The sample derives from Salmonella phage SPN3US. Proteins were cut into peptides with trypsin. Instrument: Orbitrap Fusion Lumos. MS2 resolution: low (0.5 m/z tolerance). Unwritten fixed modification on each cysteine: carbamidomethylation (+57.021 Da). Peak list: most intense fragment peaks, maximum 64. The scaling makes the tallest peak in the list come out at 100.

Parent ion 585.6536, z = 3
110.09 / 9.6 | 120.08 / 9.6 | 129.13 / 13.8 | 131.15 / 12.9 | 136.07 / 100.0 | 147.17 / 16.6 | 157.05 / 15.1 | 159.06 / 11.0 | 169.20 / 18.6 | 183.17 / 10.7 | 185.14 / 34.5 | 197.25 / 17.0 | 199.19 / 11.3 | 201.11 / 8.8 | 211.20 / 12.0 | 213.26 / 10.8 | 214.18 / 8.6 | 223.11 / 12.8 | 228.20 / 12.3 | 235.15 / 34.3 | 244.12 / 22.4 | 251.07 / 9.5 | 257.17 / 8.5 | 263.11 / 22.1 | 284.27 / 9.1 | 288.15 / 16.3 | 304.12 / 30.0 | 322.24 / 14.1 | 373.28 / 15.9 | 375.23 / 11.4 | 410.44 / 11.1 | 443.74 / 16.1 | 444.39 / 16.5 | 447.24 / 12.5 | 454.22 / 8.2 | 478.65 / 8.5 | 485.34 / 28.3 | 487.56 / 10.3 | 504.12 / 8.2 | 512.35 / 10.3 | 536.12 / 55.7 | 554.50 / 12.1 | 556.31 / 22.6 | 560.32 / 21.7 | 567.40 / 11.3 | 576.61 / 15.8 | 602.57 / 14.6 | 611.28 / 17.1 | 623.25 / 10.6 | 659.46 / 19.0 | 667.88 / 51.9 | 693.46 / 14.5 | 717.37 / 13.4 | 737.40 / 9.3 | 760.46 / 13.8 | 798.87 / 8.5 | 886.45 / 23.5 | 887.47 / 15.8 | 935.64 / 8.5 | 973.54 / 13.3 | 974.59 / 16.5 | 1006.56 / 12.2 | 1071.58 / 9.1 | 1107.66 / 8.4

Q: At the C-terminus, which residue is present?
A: Lysine [K].

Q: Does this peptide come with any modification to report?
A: No, there is none to report.

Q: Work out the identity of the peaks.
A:
y1	147.17
y4	485.34
y5	556.31
y6	693.46
y8	935.64
y9	1006.56
y9^2+	504.12
y10	1107.66
y10^2+	554.50
y11^2+	611.28
y12^2+	667.88
y13^2+	717.37
y14^2+	798.87
b2	159.06
b3	322.24
y1-H2O	129.13
y2-H2O	257.17
b3-H2O	304.12
a2	131.15
immonium H	110.09
immonium Y	136.07

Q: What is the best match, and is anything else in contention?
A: ASYVLNTAELHAPLQK
Confidence in the match: 0.99
Not ruled out: nothing close

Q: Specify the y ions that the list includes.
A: y1, y4, y5, y6, y8, y9, y10, y11, y12, y13 and y14.

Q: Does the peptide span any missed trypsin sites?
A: None were missed.

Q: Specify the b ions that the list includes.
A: b2 and b3.